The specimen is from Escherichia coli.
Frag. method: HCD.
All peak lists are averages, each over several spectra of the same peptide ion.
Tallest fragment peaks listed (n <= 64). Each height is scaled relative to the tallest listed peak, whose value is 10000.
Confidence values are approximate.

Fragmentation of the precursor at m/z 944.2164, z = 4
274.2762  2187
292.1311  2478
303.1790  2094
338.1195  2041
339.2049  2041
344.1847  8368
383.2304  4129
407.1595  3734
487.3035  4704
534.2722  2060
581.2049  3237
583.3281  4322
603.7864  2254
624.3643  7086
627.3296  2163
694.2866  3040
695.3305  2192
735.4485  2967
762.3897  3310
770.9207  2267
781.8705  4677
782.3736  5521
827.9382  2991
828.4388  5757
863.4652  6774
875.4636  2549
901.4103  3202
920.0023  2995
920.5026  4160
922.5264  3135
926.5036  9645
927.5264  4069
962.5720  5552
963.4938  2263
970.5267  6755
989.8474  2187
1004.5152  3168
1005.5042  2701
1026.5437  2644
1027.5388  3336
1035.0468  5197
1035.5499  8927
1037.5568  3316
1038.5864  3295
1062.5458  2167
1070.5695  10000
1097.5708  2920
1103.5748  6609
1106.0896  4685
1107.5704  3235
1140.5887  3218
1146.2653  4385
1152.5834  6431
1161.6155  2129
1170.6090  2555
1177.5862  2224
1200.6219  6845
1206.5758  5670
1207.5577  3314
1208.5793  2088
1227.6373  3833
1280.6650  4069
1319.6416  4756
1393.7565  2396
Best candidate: [+42.0106]-MYQDLIRN[+0.9840]ELN[+0.9840]EAAETLANFLKDDANIHAIQR (moderate); [+42.0106]-MYQ[+0.9840]DLIRNELN[+0.9840]EAAETLANFLKDDANIHAIQR (very low)
Taxon: Escherichia coli
Marked peaks, taking the likeliest candidate:
m/z 303.1790: y2
m/z 487.3035: y4
m/z 624.3643: y5
m/z 922.5264: y8
m/z 1037.5568: y9
m/z 1152.5834: y10
m/z 1280.6650: y11
m/z 1393.7565: y12
m/z 770.9207: y13 2+
m/z 827.9382: y14 2+
m/z 863.4652: y15 2+
m/z 920.0023: y16 2+
m/z 970.5267: y17 2+
m/z 1035.0468: y18 2+
m/z 1070.5695: y19 2+
m/z 1106.0896: y20 2+
m/z 1170.6090: y21 2+
m/z 603.7864: b9 2+
m/z 1319.6416: b10
m/z 1026.5437: y18-NH3 2+
m/z 1097.5708: y20-NH3 2+
m/z 1161.6155: y21-H2O 2+
m/z 292.1311: int(YQ)
m/z 344.1847: int(ETL)
m/z 407.1595: int(YQD)
m/z 828.4388: y14 2+ isotope
m/z 920.5026: y16 2+ isotope
m/z 1035.5499: y18 2+ isotope